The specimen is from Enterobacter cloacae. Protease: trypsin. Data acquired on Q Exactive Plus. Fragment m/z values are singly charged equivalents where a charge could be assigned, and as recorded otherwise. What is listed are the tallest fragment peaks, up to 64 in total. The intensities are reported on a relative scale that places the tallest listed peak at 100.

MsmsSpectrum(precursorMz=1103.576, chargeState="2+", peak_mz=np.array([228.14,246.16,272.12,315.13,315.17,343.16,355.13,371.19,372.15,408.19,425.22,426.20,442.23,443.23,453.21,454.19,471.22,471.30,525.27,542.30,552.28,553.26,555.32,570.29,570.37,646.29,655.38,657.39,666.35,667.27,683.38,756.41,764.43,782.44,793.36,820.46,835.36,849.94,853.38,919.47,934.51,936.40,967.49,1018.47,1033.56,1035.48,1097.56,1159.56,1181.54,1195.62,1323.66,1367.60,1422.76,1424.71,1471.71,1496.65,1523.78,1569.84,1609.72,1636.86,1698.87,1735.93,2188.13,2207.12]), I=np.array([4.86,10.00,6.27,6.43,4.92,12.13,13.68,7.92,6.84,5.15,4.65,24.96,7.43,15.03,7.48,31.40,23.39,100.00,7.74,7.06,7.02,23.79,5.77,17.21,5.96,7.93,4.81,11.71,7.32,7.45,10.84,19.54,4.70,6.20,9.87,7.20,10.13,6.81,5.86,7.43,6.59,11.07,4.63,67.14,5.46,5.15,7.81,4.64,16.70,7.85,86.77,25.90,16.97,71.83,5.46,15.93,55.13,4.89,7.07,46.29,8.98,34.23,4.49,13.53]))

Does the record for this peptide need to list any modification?
No.

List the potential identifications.
QADGVVIVTPEYNYSVPGGLK
Assignment confidence: near certain, 99%

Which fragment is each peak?
228.14 is int(GGL); 272.12 is int(DGV); 315.13 is b3; 343.16 is int(ADGV); 355.13 is b4-17; 371.19 is int(DGVV); 372.15 is b4; 443.23 is a5; 453.21 is b5-18; 454.19 is b5-17; 471.22 is b5; 471.30 is y5; 542.30 is a6; 552.28 is b6-18; 553.26 is b6-17; 570.29 is b6; 570.37 is y6; 655.38 is a7; 657.39 is y7; 666.35 is b7-17; 683.38 is b7; 764.43 is b8-18; 782.44 is b8; 820.46 is y8; 934.51 is y9; 1097.56 is y10; 1323.66 is y12; 1424.71 is y13; 1523.78 is y14; 1636.86 is y15; 1735.93 is y16

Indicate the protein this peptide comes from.
Quinone reductase (DN595_02785, A0AB37VNP9), residues 72 to 92 (other genes whose proteins hold it: 5).